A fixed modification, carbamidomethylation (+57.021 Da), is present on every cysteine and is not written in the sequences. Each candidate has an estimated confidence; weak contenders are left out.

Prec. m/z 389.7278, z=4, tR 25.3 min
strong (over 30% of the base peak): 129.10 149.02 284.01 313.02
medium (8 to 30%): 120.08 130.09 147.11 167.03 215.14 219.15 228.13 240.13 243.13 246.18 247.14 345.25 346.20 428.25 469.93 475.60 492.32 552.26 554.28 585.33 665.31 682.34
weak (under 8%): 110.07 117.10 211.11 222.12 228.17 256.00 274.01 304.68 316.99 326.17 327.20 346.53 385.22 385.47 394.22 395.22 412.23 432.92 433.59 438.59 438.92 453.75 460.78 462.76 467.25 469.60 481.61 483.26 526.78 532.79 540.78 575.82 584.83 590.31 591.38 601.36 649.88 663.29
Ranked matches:
1. LEKQHSNKVFVVK: 99%
PTMs: none
Chemical formula: C71H118N20O19
Theoretical neutral mass: 1554.8882 Da
Backbone bonds with an ion: 8 of 12
From protein: Bridging integrator 2 (BIN2, Q9UBW5)
Assigned peaks: 129.10 [y1-H2O], 492.32 [y4], 147.11 [y1], 130.09 [y1-NH3], 215.14 [a2], 246.18 [y2], 120.08 [Imm-F], 345.25 [y3], 243.13 [b2], 585.33 [y10-NH3^2+i], 481.61 [y12^3], 591.38 [y5], 438.92 [y11^3+i], 438.59 [y11^3], 584.83 [y10-NH3^2], 460.78 [y8^2], 483.26 [b8^2], 385.22 [prec-H2O^4], 532.79 [b9^2], 228.17 [y2-H2O], 385.47 [prec-NH3^4], 110.07 [Imm-H], 394.22 [KQH internal]

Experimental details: Biological source: Homo sapiens. Digestion protease: trypsin. Fragmentation was carried out by HCD.